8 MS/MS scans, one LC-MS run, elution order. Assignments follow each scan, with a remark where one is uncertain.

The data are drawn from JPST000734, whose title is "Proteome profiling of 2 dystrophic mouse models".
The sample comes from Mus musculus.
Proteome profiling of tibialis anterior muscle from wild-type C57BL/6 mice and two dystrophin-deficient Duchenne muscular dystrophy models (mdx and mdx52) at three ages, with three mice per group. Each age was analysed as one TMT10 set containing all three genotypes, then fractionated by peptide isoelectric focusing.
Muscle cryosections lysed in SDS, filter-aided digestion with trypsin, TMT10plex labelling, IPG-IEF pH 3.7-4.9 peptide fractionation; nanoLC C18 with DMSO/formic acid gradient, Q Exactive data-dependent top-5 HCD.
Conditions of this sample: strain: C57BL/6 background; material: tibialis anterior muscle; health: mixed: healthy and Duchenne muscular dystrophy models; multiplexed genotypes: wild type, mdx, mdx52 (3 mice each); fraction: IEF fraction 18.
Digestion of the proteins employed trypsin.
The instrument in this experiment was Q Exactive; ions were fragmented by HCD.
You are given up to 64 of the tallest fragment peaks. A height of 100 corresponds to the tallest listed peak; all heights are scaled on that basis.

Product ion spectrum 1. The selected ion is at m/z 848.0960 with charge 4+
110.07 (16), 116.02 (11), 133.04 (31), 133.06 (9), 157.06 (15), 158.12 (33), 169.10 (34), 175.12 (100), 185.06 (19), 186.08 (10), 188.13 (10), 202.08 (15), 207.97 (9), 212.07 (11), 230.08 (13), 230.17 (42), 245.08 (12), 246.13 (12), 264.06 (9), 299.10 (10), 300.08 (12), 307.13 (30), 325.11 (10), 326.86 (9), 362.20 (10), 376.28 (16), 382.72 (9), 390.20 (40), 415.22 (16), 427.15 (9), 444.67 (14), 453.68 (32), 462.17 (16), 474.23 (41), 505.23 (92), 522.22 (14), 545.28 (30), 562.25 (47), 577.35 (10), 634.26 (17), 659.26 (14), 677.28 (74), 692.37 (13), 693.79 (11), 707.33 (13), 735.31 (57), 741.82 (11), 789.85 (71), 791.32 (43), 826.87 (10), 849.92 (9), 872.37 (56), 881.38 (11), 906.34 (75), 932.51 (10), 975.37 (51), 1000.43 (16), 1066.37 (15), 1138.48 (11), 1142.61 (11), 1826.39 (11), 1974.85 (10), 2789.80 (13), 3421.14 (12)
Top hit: [+229.1629]-C[+57.0215]DGDNDC[+57.0215]LDNSDEAPALC[+57.0215]HQHTC[+57.0215]PSDR at M+1
Probability: 98%
Assigned peaks: 175.12 = y1; 474.23 = y4; 634.26 = y5; 735.31 = y6; 872.37 = y7; 1000.43 = y8; 789.85 = y13 2+; 390.20 = b1; 505.23 = b2; 562.25 = b3; 677.28 = b4; 791.32 = b5; 906.34 = b6; 881.38 = y15-NH3 2+; 659.26 = b4-H2O; 362.20 = a1; 169.10 = internal AP; 202.08 = internal NS; 230.08 = internal DN; 245.08 = internal DE; 707.33 = internal PALC[+57.0215]HQ; 110.07 = imm. H; 133.04 = imm. C(cam); 230.17 = tag ion

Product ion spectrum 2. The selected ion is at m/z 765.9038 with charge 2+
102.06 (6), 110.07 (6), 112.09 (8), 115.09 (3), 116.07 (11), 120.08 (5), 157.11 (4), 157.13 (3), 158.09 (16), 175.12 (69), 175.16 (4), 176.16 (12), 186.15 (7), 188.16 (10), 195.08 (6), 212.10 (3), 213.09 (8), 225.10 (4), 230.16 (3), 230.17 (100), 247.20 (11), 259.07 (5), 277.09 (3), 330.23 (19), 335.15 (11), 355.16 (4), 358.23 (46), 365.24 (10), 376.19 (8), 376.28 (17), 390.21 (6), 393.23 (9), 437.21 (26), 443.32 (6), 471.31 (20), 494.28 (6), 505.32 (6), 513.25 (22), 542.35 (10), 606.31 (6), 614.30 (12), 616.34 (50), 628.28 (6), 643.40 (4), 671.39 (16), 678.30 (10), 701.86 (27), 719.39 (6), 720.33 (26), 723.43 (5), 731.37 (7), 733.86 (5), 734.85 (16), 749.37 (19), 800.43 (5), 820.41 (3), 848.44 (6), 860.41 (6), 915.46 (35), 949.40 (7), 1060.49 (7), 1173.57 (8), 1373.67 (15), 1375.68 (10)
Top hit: [+229.1629]-QLAEEDLAQQ[+0.9840]R
Probability: 70%
Other contenders: [+229.1629]-QLAEEDLAQ[+0.9840]QR, 25%
Assigned peaks for the first candidate: 175.12 = y1; 616.34 = y5; 731.37 = y6; 860.41 = y7; 1060.49 = y9; 1173.57 = y10; 358.23 = b1; 471.31 = b2; 542.35 = b3; 671.39 = b4; 800.43 = b5; 915.46 = b6; 157.11 = y1-H2O; 158.09 = y1-NH3; 330.23 = a1; 443.32 = a2; 643.40 = a4; 102.06 = imm. E; 112.09 = imm. R-NH3; 230.17 = tag ion

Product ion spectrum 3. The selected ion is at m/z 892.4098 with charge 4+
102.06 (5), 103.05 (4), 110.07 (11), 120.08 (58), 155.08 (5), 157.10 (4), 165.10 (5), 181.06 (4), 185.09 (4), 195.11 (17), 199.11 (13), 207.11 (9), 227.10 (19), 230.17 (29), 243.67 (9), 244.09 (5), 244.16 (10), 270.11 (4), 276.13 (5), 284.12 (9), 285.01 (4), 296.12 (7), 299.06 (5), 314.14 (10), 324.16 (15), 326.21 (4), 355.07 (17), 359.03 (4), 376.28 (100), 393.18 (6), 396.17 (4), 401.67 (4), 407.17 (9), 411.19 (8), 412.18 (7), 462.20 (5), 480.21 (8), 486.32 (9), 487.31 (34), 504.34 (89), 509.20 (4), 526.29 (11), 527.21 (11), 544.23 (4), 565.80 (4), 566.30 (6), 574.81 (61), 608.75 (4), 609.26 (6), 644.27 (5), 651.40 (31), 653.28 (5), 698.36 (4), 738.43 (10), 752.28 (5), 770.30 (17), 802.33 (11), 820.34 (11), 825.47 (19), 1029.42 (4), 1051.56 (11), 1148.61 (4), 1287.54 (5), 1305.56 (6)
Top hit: EFHHGPDPTDTAPGEQDQDVASSPPESSFQK[+229.1629]
Probability: 90%
Assigned peaks: 376.28 = y1; 504.34 = y2; 651.40 = y3; 326.21 = y3 2+; 738.43 = y4; 825.47 = y5; 1051.56 = y7; 526.29 = y7 2+; 1148.61 = y8; 574.81 = y8 2+; 820.34 = b7; 1305.56 = b12; 653.28 = b12 2+; 486.32 = y2-H2O; 487.31 = y2-NH3; 244.16 = y2-NH3 2+; 565.80 = y8-H2O 2+; 566.30 = y8-NH3 2+; 396.17 = b3-H2O; 802.33 = b7-H2O; 401.67 = b7-H2O 2+; 608.75 = b11-H2O 2+; 1287.54 = b12-H2O; 644.27 = b12-H2O 2+; 1029.42 = b19-NH3 2+; 102.06 = a1; 155.08 = internal GP; 157.10 = internal SP-CO; 185.09 = internal SP; 195.11 = internal PP; 199.11 = internal PT; 227.10 = internal PE; 244.09 = internal QD; 270.11 = internal GPD; 276.13 = internal FQ; 284.12 = internal PGE; 296.12 = internal DPT-H2O; 314.14 = internal DPT; 324.16 = internal PPE; 407.17 = internal HGPD; 411.19 = internal PDPT; 412.18 = internal PGEQ; 527.21 = internal PGEQD; 110.07 = imm. H; 120.08 = imm. F; 230.17 = tag ion

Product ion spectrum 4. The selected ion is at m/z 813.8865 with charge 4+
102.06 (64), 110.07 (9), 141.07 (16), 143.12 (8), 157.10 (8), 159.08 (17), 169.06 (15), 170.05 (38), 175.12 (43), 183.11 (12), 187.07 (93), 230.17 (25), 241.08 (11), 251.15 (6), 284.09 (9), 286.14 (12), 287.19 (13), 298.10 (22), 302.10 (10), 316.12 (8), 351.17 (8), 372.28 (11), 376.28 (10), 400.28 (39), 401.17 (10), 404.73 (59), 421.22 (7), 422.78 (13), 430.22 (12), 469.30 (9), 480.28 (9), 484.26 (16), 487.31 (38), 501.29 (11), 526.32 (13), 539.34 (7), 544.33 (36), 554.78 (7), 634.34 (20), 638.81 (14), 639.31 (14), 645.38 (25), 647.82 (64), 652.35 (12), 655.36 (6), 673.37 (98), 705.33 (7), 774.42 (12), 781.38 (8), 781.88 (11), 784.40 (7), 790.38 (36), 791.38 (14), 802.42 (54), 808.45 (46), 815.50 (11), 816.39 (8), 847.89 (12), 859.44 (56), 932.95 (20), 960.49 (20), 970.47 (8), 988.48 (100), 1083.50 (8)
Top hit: [+229.1629]-GLSGEEGEVGEDGLDGLDGEQGDHGIP[+15.9949]GRR
Probability: 70%
Other contenders: other, 30%
Assigned peaks: 175.12 = y1; 501.29 = y4; 251.15 = y4 2+; 808.45 = y7; 404.73 = y7 2+; 554.78 = y10 2+; 647.82 = y12 2+; 705.33 = y13 2+; 790.38 = y15 2+; 847.89 = y16 2+; 932.95 = y18 2+; 1083.50 = y21 2+; 287.19 = b1; 400.28 = b2; 487.31 = b3; 544.33 = b4; 673.37 = b5; 802.42 = b6; 859.44 = b7; 988.48 = b8; 484.26 = y4-NH3; 638.81 = y12-H2O 2+; 639.31 = y12-NH3 2+; 781.38 = y15-H2O 2+; 781.88 = y15-NH3 2+; 469.30 = b3-H2O; 526.32 = b4-H2O; 655.36 = b5-H2O; 784.40 = b6-H2O; 970.47 = b8-H2O; 372.28 = a2; 645.38 = a5; 774.42 = a6; 960.49 = a8; 157.10 = internal VG; 159.08 = internal GE-CO; 169.06 = internal GE-H2O; 187.07 = internal GE; 284.09 = internal GED-H2O; 286.14 = internal GEV; 298.10 = internal GEE-H2O; 302.10 = internal GED; 316.12 = internal GEE; 401.17 = internal VGED; 421.22 = internal HGIP[+15.9949]; 102.06 = imm. E; 110.07 = imm. H; 230.17 = tag ion

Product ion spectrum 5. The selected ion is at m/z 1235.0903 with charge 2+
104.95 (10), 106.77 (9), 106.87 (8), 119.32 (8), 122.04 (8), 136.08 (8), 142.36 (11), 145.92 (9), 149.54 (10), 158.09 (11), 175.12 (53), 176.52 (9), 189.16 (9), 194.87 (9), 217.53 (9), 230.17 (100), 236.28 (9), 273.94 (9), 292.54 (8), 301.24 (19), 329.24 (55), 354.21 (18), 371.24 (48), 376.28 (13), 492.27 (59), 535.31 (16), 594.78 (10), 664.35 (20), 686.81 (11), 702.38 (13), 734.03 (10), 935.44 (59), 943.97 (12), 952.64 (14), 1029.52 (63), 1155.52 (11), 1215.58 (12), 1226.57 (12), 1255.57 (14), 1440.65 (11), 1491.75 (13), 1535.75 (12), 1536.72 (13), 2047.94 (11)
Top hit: [+229.1629]-VM[+31.9898]AENEYGVGEPTETTEPVR
Probability: 40%
Other contenders: other, 60%
Assigned peaks: 175.12 = y1; 371.24 = y3; 702.38 = y6; 1029.52 = y9; 1215.58 = y11; 329.24 = b1; 492.27 = b2; 935.44 = b6; 1155.52 = b8; 1440.65 = b11; 158.09 = y1-NH3; 354.21 = y3-NH3; 301.24 = a1; 535.31 = a3; 1226.57 = p-NH3 2+; 136.08 = imm. Y; 230.17 = tag ion

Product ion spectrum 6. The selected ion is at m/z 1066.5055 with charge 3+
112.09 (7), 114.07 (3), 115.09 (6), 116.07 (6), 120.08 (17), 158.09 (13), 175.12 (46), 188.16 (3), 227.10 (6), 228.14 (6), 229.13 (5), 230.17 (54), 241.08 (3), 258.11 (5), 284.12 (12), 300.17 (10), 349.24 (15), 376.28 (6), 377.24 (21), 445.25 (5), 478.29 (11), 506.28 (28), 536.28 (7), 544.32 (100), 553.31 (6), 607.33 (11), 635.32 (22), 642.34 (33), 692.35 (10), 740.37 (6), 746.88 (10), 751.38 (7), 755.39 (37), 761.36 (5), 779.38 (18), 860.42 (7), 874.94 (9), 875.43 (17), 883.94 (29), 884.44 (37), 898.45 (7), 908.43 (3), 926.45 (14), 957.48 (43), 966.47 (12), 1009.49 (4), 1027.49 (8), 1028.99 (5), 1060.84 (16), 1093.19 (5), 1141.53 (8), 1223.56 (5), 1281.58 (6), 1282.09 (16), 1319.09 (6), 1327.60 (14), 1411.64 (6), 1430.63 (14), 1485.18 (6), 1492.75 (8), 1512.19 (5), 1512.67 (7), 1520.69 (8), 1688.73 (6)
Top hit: [+229.1629]-FEEGSFTNSSDQEPEGLRPSGGDVQAAR at M+1
Probability: 50%
Other contenders: [+229.1629]-FEEGSFTNSSDQ[+0.9840]EPEGLRPSGGDVQAAR, 45%
Assigned peaks for the first candidate: 175.12 = y1; 445.25 = y4; 544.32 = y5; 860.42 = y9; 957.48 = y10; 642.34 = y13 2+; 755.39 = y15 2+; 883.94 = y17 2+; 1281.58 = y25 2+; 377.24 = b1; 506.28 = b2; 635.32 = b3; 692.35 = b4; 779.38 = b5; 926.45 = b6; 1027.49 = b7; 1141.53 = b8; 1430.63 = b11; 158.09 = y1-NH3; 229.13 = y2-NH3; 300.17 = y3-NH3; 1492.75 = y15-NH3; 746.88 = y15-NH3 2+; 874.94 = y17-H2O 2+; 875.43 = y17-NH3 2+; 761.36 = b5-H2O; 908.43 = b6-H2O; 349.24 = a1; 478.29 = a2; 607.33 = a3; 751.38 = a5; 898.45 = a6; 227.10 = internal EP; 228.14 = internal VQ; 258.11 = internal QE; 284.12 = internal PEG; 553.31 = internal PEGLR; 112.09 = imm. R-NH3; 120.08 = imm. F; 230.17 = tag ion; 884.44 = y17 2+ 13C; 1282.09 = y25 2+ 13C

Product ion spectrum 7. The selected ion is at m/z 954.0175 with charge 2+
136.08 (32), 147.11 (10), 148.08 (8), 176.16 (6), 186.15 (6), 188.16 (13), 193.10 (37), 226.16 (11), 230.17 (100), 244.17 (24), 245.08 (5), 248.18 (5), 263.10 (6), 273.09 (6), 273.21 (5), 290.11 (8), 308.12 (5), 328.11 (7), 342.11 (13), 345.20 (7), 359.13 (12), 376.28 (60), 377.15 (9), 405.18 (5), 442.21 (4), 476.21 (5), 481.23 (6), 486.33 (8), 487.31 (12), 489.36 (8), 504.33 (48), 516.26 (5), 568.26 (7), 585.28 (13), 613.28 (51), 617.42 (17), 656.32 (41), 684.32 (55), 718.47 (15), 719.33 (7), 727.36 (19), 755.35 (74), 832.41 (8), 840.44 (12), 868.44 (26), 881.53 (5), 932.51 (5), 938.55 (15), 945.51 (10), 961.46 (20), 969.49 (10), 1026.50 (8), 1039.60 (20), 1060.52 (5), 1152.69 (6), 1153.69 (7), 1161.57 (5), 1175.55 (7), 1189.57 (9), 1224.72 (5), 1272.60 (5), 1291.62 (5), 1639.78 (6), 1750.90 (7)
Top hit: [+229.1629]-DD[-18.0106]GNAAITGYTIQK[+229.1629]
Probability: 85%
Other contenders: other, 15%
Assigned peaks: 376.28 = y1; 504.33 = y2; 617.42 = y3; 718.47 = y4; 881.53 = y5; 938.55 = y6; 1039.60 = y7; 1152.69 = y8; 345.20 = b1; 442.21 = b2; 613.28 = b4; 684.32 = b5; 755.35 = b6; 868.44 = b7; 969.49 = b8; 1026.50 = b9; 1189.57 = b10; 486.33 = y2-H2O; 487.31 = y2-NH3; 1272.60 = b11-H2O; 585.28 = a4; 656.32 = a5; 727.36 = a6; 840.44 = a7; 1161.57 = a10; 945.51 = p-NH3 2+; 136.08 = imm. Y; 230.17 = tag ion; 1153.69 = y8 13C

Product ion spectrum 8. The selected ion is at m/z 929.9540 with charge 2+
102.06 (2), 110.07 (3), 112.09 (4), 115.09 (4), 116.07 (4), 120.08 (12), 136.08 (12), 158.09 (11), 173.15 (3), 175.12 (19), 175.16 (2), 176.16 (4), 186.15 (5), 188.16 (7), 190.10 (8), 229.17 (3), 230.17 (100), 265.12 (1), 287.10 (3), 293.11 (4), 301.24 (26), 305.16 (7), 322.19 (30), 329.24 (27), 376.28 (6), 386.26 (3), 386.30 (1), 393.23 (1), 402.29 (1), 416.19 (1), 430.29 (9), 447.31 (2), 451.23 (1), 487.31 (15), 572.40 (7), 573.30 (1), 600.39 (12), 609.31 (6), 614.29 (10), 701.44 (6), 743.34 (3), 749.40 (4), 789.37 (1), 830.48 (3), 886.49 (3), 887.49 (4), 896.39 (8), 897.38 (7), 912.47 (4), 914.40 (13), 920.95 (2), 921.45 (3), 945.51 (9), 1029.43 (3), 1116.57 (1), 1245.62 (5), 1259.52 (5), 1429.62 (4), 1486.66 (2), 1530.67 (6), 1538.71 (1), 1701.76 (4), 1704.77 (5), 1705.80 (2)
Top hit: [+229.1629]-VTGLLENHNYEFR with a calcium ion in place of two protons (+37.947 Da); the site is not settled
Probability: 90%
Assigned peaks: 175.12 = y1; 322.19 = y2; 451.23 = y3; 614.29 = y4; 1259.52 = y9; 1429.62 = y11; 1530.67 = y12; 329.24 = b1; 430.29 = b2; 487.31 = b3; 600.39 = b4; 1245.62 = b9; 158.09 = y1-NH3; 305.16 = y2-NH3; 301.24 = a1; 402.29 = a2; 572.40 = a4; 920.95 = p-H2O 2+; 921.45 = p-NH3 2+; 265.12 = internal YE-CO; 293.11 = internal YE; 102.06 = imm. E; 110.07 = imm. H; 112.09 = imm. R-NH3; 120.08 = imm. F; 136.08 = imm. Y; 230.17 = tag ion